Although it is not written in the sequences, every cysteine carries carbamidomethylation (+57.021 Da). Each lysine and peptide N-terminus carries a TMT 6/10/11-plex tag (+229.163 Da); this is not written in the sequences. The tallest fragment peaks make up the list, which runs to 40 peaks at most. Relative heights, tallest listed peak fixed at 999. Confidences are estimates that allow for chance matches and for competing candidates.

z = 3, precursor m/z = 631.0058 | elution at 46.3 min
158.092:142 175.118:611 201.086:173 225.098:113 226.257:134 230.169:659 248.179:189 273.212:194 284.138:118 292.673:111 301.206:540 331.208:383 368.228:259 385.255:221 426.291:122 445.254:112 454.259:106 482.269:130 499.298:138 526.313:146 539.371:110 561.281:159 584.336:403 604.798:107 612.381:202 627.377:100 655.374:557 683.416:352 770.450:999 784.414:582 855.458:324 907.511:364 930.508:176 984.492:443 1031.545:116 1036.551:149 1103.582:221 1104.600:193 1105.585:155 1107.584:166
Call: APWAEAEHSALNPLR (firm, 99%)
Formula: C82[13C]4H132N23[15N]O24; Error: +0.3 ppm; Matched intensity: 80%; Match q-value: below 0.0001; Source protein: Polyprenal reductase (SRD5A3, Q9H8P0); Position in protein: 2-16
Matched peaks:
ion	m/z
y(1) +R	175.118
y(3) +PL	385.255
y(4) +N	499.298
y(5) +L	612.381
y(6) +A	683.416
y(7) +S	770.450
y(8) +H	907.511
y(8)²⁺	454.259
y(9) +E	1036.551
y(10) +A	1107.584
b(1) +A	301.206
b(3) +PW	584.336
b(4) +A	655.374
b(5) +E	784.414
b(6) +A	855.458
b(7) +E	984.492
b(8)²⁺ +H	561.281
b(9)²⁺ +S	604.798
y(1)-NH3	158.092
y(3)-NH3	368.228
y(4)-NH3	482.269
y(8)-H2O²⁺	445.254
a(1)	273.212
a(4)	627.377
internal AE	201.086
internal HS	225.098
internal PW	284.138
intact tag	230.169

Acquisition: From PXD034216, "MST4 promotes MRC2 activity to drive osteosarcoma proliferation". The sample was sourced from Homo sapiens. Experimental condition: strain: SaOS-2; material: osteosarcoma cells; tmt mix: MST4 overexpression and empty vector control, three replicates each. The protease here was trypsin. Instrument: Orbitrap Fusion (fragmentation by HCD).